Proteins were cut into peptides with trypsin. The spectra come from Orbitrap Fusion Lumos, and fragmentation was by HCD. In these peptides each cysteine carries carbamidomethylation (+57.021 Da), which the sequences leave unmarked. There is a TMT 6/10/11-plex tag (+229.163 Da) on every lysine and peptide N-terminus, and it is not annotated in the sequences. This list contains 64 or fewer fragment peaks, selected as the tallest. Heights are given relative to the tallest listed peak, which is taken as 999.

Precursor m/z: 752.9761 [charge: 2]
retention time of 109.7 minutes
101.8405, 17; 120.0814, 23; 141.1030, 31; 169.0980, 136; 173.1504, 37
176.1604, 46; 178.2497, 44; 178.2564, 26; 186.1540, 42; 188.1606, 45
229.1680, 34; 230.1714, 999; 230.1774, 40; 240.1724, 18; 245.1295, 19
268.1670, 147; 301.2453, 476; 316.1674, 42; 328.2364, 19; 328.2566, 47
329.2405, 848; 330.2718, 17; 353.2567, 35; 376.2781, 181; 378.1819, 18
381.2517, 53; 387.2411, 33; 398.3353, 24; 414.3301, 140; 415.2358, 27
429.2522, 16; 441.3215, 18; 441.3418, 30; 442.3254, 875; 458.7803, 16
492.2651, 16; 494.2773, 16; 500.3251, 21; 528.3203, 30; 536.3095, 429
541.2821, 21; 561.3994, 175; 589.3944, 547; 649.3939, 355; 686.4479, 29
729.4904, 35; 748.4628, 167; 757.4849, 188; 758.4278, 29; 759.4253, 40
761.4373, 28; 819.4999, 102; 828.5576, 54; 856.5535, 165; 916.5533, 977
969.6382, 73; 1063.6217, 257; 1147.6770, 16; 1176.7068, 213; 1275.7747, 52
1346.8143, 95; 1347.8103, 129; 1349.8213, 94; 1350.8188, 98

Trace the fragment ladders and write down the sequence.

Precursor m/z = 752.9761, charge = 2+, neutral mass = 1503.938 Da.

y ladder as read from the C-terminus, with water plus a proton (19.018) as the base:
y1 376.2781: +357.2603 = K(+229.16)
y2 536.3095: +160.0314 = C(+57.02)
y3 649.3939: +113.0844 = L/I
y4 748.4628: +99.0689 = V
y5 819.4999: +71.0371 = A
y6 916.5533: +97.0534 = P
y7 1063.6217: +147.0684 = F
y8 1176.7068: +113.0851 = L/I
From the final y ion to the full peptide (MH+): 328.24 = V with the terminal +229.16

b series, read from the N-terminus, starting from a proton (1.007):
b1 329.2405: +328.2332 = V with the terminal +229.16
b2 442.3254: +113.0849 = L/I
b3 589.3944: +147.0690 = F
b4 686.4479: +97.0535 = P
b5 757.4849: +71.0370 = A
b6 856.5535: +99.0686 = V
b7 969.6382: +113.0847 = L/I
Between the last b ion and the whole peptide (MH+ - H2O): 517.30 = perhaps C(+57.02) + K(+229.16) (order unknown)

Answer: the peptide is VLFPAVICK, with calculated mass 1503.925 Da. Note that the steps do not separate L from I.

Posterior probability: 0.99
Peaks accounted for: y1 = 376.2781, y2 = 536.3095, y3 = 649.3939, y4 = 748.4628, y5 = 819.4999, y6 = 916.5533, y6²⁺ = 458.7803, y7 = 1063.6217, y8 = 1176.7068, b1 = 329.2405, b2 = 442.3254, b3 = 589.3944, b4 = 686.4479, b5 = 757.4849, b6 = 856.5535, b7 = 969.6382, a1 = 301.2453, a2 = 414.3301, a3 = 561.3994, a5 = 729.4904, a6 = 828.5576, PA-CO internal = 141.1030, PA internal = 169.0980, FP internal = 245.1295, PAV internal = 268.1670, FPA internal = 316.1674, PAVI internal = 381.2517, FPAV internal = 415.2358, LFPA internal = 429.2522, PAVIC internal = 541.2821, Imm-F = 120.0814, whole tag = 230.1714